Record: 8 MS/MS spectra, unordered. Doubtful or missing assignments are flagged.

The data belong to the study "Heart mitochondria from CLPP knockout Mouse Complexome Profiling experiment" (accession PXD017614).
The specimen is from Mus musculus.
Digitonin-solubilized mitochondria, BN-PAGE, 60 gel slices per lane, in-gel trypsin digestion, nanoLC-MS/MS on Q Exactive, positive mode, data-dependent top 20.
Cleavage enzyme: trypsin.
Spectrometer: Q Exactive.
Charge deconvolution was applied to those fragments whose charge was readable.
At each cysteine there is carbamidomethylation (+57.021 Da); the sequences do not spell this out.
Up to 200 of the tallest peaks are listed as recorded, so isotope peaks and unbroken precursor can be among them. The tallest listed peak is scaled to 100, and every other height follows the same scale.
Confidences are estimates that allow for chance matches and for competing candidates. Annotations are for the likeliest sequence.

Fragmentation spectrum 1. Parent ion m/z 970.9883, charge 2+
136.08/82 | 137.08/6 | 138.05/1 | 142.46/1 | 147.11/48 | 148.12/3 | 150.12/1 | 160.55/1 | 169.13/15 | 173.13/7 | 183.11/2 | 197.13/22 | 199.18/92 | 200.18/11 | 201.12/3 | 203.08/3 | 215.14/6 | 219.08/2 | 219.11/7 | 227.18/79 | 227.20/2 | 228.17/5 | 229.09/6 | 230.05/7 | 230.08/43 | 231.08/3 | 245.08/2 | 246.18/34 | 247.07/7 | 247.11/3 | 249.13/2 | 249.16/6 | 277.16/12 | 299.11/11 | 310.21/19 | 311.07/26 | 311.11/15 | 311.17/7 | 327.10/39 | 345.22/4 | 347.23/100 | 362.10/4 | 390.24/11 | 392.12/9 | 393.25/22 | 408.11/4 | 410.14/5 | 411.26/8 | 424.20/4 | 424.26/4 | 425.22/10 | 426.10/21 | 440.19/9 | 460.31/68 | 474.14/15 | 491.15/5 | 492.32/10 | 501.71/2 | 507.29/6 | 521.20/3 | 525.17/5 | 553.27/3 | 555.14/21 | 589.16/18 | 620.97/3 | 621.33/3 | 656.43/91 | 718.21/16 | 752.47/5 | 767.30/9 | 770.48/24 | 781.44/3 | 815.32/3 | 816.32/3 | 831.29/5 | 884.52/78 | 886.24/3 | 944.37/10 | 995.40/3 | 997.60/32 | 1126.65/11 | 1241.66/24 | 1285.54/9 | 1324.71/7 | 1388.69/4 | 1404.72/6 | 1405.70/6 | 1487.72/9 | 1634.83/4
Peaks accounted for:
136.08 immonium Y
137.08 immonium Y M+1
147.11 y1
148.12 y1 M+1
169.13 internal PV-CO
173.13 internal TV-CO
183.11 internal TV-H2O
197.13 internal PV
199.18 a2
200.18 a2 M+1
201.12 internal TV
215.14 internal LT
227.18 b2
229.09 internal NN
245.08 internal DE
246.18 y2
249.16 internal LY-CO
277.16 internal LY
299.11 internal YM(+31.99)-CO
310.21 internal PVL
311.07 internal M(+31.99)M(+15.99)
311.17 internal NPV
327.10 internal YM(+31.99)
347.23 y3
390.24 b3
392.12 internal M(+15.99)DE
411.26 internal PVLT
424.26 internal NPVL
425.22 internal NNPV
426.10 internal M(+31.99)M(+15.99)D
460.31 y4
474.14 internal YM(+31.99)M(+15.99)
553.27 b4
555.14 internal M(+31.99)M(+15.99)DE
589.16 internal YM(+31.99)M(+15.99)D
656.43 y6
752.47 y7-H2O
770.48 y7
884.52 y8
944.37 b7
997.60 y9
1126.65 y10
1285.54 b10
1324.71 y12-CH4SO
Suggested sequence: ILYM(+31.99)M(+15.99)DEINNPVLTVK
Match confidence: 90%
Bond coverage: 12 of 15; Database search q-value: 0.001

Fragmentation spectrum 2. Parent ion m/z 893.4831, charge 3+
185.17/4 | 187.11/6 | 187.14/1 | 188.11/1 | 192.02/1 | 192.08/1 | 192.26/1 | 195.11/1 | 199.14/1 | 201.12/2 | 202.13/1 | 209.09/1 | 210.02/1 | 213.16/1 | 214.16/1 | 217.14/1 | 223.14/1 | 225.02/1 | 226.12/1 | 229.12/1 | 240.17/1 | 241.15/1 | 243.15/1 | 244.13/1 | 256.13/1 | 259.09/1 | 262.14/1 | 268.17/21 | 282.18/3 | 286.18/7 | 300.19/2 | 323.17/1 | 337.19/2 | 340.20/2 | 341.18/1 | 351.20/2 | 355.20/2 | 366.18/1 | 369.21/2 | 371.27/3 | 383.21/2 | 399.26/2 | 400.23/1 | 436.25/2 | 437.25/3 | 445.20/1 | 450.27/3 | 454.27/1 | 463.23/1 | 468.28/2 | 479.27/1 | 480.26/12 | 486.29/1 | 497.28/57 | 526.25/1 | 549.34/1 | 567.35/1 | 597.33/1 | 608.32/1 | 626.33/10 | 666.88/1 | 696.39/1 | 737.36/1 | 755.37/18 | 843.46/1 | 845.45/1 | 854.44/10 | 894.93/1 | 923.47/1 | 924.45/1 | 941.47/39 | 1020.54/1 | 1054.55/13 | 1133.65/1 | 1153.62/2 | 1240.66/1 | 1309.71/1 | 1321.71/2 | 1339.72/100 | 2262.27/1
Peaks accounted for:
187.11 y3++
243.15 b2-H2O
355.20 y3-H2O
400.23 b3-NH3
436.25 b7++
468.28 y4-H2O
486.29 y4
843.46 b16++
923.47 y18-H2O++
Suggested sequence: FIRIHFGATGKLASADIETYLPEK selected as M+1
Match confidence: 45%

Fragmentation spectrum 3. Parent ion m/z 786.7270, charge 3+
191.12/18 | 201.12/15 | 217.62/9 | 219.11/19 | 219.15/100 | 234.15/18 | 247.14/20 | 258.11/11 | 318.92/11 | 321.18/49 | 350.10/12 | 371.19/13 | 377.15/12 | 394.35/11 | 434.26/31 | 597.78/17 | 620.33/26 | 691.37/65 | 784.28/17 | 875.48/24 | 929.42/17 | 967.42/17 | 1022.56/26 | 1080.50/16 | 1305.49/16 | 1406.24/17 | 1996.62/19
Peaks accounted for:
191.12 internal AF-CO
201.12 internal IS
219.11 internal AF
219.15 a2
234.15 y2
247.14 b2
258.11 internal AAD
321.18 y3
350.10 internal DAM(+31.99)
371.19 internal LAAD
434.26 y4
597.78 b10++
620.33 y6
691.37 y7
875.48 y9
967.42 b8
1022.56 y10
1080.50 b9
Suggested sequence: VFQDKDAM(+31.99)LNAAFALAADISSK
Match confidence: 80%

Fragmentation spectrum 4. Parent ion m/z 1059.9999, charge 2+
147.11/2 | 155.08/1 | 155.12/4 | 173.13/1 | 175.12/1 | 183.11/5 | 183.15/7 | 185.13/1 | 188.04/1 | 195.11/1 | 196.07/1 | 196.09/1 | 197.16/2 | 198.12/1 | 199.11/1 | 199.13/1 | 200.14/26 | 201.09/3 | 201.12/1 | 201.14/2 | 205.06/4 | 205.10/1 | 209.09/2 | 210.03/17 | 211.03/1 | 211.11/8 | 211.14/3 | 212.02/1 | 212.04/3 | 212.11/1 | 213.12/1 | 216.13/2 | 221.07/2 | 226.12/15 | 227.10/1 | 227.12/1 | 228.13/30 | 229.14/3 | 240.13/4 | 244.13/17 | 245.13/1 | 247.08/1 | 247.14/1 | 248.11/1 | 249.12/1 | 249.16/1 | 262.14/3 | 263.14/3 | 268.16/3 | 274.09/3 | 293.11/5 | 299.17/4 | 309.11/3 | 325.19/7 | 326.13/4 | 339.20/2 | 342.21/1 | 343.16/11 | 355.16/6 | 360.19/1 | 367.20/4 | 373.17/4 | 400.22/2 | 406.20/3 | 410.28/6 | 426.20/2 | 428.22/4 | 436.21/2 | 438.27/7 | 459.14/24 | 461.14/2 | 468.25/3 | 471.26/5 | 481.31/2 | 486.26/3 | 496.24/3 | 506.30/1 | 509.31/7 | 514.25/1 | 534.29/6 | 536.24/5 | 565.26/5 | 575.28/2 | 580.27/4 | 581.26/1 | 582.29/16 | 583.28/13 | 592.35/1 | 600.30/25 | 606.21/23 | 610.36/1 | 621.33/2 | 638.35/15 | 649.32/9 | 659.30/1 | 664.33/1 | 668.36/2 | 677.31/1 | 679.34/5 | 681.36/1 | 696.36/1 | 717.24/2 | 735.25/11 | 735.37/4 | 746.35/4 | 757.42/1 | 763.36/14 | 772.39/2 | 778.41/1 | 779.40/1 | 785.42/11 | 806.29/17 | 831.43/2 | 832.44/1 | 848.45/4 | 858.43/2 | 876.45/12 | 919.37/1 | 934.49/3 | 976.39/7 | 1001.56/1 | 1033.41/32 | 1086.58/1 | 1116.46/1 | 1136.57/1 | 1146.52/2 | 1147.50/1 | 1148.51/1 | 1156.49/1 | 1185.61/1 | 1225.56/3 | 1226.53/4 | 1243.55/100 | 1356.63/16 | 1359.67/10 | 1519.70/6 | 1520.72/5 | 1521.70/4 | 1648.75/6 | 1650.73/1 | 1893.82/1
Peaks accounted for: none made
Suggested sequence: unassigned

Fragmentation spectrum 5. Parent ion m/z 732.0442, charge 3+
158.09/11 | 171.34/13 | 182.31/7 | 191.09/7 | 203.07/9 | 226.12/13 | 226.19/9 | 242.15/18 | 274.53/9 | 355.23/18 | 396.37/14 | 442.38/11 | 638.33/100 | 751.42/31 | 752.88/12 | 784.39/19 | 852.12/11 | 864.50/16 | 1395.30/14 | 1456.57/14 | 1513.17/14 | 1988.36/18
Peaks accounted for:
158.09 y1-NH3
203.07 b2
638.33 y6
751.42 y7
864.50 y8
Suggested sequence: SDAPNTVATMATAVLIGYGVSR
Match confidence: 60%

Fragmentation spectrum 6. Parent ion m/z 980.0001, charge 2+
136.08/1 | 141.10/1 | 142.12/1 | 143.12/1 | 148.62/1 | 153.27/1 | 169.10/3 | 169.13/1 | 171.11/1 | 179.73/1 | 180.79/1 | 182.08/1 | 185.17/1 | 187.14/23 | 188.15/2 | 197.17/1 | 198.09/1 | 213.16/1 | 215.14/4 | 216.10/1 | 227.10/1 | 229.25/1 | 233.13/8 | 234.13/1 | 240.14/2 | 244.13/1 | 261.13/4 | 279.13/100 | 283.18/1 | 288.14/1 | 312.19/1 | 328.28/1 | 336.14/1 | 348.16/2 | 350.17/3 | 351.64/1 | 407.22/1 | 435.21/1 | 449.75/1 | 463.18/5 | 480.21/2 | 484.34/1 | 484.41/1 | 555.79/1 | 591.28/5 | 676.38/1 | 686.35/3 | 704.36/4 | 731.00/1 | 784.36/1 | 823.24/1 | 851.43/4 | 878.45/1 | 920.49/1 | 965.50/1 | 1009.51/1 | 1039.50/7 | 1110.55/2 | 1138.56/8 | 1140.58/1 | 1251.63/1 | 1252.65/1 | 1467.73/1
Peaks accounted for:
136.08 immonium Y
141.10 internal AP-CO
143.12 internal LG-CO
169.10 internal AP
171.11 internal LG
182.08 y1
185.17 internal VL-CO
187.14 a2
188.15 a2 M+1
198.09 internal GSA-H2O
213.16 internal VL
215.14 b2
216.10 internal GSA
244.13 internal DK
261.13 y2-H2O
279.13 y2
288.14 internal GMV
312.19 b3
336.14 internal FGM
348.16 internal PYS
350.17 y3
463.18 internal PYSD
591.28 internal PYSDK
704.36 internal PYSDKL
1467.73 y14-NH3
Suggested sequence: TIPYSDKLFGMVLGSAPY
Match confidence: 60%

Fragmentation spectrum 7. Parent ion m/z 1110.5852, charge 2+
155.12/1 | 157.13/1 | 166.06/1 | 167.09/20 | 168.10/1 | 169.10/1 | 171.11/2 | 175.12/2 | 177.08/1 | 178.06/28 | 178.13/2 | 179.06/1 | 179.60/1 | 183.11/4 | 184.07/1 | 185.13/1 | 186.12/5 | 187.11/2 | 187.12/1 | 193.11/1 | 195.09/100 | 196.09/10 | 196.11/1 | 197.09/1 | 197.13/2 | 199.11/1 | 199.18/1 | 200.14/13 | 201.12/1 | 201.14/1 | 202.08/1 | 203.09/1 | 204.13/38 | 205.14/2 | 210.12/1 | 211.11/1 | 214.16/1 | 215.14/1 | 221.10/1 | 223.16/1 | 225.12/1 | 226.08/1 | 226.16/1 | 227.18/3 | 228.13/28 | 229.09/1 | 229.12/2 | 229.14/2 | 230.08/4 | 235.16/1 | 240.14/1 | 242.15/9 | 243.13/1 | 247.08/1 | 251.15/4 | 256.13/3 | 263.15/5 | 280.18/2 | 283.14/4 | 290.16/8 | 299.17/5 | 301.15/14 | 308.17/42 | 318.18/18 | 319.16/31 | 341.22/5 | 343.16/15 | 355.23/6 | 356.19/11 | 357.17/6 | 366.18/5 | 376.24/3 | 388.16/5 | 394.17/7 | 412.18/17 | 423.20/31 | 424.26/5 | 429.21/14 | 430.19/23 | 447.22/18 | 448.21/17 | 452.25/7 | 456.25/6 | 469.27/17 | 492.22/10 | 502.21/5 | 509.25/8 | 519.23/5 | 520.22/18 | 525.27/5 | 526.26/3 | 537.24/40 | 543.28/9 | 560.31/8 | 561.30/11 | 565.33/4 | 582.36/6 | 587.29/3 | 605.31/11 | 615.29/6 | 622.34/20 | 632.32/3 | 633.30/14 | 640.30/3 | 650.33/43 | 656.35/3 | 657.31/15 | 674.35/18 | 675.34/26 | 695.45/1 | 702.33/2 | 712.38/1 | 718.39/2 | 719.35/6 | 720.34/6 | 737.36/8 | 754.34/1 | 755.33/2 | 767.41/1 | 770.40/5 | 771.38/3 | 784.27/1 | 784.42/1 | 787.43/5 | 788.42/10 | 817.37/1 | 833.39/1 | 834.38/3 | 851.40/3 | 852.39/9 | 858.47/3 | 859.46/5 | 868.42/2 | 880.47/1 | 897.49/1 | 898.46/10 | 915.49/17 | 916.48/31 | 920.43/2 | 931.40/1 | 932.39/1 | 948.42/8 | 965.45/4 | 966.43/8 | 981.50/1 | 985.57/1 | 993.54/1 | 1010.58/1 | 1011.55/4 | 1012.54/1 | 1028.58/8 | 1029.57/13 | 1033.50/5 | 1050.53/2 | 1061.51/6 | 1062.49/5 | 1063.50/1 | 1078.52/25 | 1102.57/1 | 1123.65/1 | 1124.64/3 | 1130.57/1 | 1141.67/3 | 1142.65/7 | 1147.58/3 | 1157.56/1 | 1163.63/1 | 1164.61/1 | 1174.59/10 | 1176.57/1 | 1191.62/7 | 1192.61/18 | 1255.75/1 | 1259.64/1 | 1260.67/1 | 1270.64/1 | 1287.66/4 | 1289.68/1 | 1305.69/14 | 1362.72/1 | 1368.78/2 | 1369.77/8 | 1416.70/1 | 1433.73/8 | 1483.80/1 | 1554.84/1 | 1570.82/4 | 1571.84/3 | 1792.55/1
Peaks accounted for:
157.13 internal AI-CO
167.09 a2
168.10 a2 M+1
171.11 internal IG
177.08 b2-H2O
183.11 internal IS-H2O
184.07 internal SN-H2O
185.13 internal AI
186.12 y2-H2O
187.11 y2-NH3
195.09 b2
196.09 b2 M+1
197.09 b2 M+2
199.18 internal LL-CO
200.14 internal NI-CO
201.12 internal IS
201.14 internal NI-CO M+1
202.08 internal SN
204.13 y2
205.14 y2 M+1
215.14 internal IE-CO
223.16 internal HL-CO
225.12 internal IE-H2O
227.18 internal LL
228.13 internal NI
229.12 internal LD
229.14 internal NI M+1
230.08 internal DN
242.15 internal IGA
243.13 internal IE
251.15 internal HL
280.18 a3
290.16 b3-H2O
299.17 internal AIN
301.15 y3-NH3
308.17 b3
318.18 y3
341.22 internal INI
343.16 internal LDN
355.23 internal LIGA
356.19 internal GAIN
366.18 internal HLD
423.20 b4
429.21 y4-H2O
430.19 y4-NH3
447.22 y4
456.25 internal LDNI
509.25 a5
519.23 b5-H2O
520.22 b5-NH3
537.24 b5
543.28 y5-NH3
560.31 y5
622.34 a6
632.32 b6-H2O
633.30 b6-NH3
650.33 b6
674.35 y6
719.35 b7-H2O
720.34 b7-NH3
737.36 b7
770.40 y7-NH3
787.43 y7
833.39 b8-H2O
834.38 b8-NH3
851.40 b8
858.47 y8
898.46 y9-NH3
915.49 y9
948.42 b9-H2O
966.43 b9
1011.55 y10-NH3
1028.58 y10
1061.51 b10-H2O
1062.49 b10-NH3
1123.65 y11-H2O
1124.64 y11-NH3
1141.67 y11
1164.61 a11
1174.59 b11-H2O
1192.61 b11
1287.66 b12-H2O
1305.69 b12
1362.72 b13
1369.77 y13
Suggested sequence: GHLDNISNN(+0.98)LLIGAINIENGK
Match confidence: 35%

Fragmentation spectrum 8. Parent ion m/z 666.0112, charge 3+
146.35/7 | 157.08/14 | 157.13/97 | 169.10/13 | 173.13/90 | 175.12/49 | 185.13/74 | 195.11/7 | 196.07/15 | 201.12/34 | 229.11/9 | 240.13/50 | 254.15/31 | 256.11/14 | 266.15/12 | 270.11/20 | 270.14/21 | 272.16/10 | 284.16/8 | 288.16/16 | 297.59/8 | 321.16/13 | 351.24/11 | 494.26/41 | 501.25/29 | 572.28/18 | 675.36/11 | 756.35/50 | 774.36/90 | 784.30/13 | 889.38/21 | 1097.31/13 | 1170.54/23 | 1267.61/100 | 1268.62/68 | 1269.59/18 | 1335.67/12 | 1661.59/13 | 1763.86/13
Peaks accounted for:
157.13 a2
169.10 internal PA
173.13 internal SL-CO
175.12 y1
185.13 b2
195.11 internal PP
201.12 internal SL
254.15 b3-H2O
266.15 internal PPA
270.14 internal SLS-H2O
272.16 b3
288.16 internal SLS
321.16 y2-NH3
494.26 internal PPAID
501.25 y3
572.28 y4
774.36 y5
889.38 y6
1267.61 y10
1268.62 y10 M+1
Suggested sequence: LASLSEKPPAIDW(+15.99)AYYR
Match confidence: 90%
Bond coverage: 8 of 16; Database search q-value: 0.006; Source protein: ATP synthase peripheral stalk subunit d, mitochondrial (Atp5pd, Q9DCX2)